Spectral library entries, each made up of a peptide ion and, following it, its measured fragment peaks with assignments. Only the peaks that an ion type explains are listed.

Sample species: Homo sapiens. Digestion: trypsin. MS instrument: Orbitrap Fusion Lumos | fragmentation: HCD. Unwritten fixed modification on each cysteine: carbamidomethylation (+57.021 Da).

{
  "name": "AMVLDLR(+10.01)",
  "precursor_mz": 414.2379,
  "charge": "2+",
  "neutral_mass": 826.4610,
  "ions": [[175.090, 46, "a2"], [185.127, 14, "y1"], [185.164, 5, "internal VL-CO"], [201.124, 4, "internal LD-CO"], [203.085, 23, "b2"], [203.121, 7, "internal MV-CO"], [213.160, 2, "internal VL"], [229.118, 3, "internal LD"], [231.117, 2, "internal MV"], [298.212, 100, "y2"], [302.155, 3, "b3"], [328.188, 4, "internal VLD"], [526.323, 34, "y4"], [607.373, 2, "y5-H2O"], [625.393, 70, "y5"], [756.435, 5, "y6"]]
}
Certainty: 95%

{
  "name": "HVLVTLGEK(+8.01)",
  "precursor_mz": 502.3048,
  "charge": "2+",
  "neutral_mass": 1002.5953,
  "ions": [[110.072, 39, "imm(H)"], [137.117, 19, "y1-H2O"], [155.127, 19, "y1"], [209.140, 85, "a2"], [237.136, 56, "b2"], [266.161, 6, "y2-H2O"], [314.209, 6, "internal LVT"], [332.210, 12, "b6^2"], [350.221, 9, "b3"], [449.291, 5, "b4"], [454.277, 10, "y4"], [493.300, 7, "p-H2O^2"], [550.336, 6, "b5"], [555.326, 22, "y5"], [654.387, 14, "y6"], [720.441, 5, "b7"], [749.471, 4, "y7-H2O"], [767.479, 100, "y7"], [866.548, 37, "y8"]]
}
Certainty: 99%